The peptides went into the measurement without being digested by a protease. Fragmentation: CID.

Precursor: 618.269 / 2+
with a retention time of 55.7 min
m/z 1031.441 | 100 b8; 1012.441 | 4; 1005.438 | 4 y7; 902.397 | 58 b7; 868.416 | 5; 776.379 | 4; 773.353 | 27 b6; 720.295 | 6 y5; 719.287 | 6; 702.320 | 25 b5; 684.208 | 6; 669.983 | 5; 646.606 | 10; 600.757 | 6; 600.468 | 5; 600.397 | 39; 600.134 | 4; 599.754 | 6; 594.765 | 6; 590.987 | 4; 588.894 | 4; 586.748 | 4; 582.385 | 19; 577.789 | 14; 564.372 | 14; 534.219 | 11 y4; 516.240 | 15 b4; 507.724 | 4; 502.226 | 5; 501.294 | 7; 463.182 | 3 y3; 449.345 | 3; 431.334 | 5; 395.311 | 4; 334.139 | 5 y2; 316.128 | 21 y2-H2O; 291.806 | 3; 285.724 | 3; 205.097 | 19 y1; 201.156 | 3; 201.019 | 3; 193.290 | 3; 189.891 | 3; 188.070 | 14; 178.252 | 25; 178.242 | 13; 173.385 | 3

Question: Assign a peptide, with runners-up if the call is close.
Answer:
1. TEREWAEEW, 99%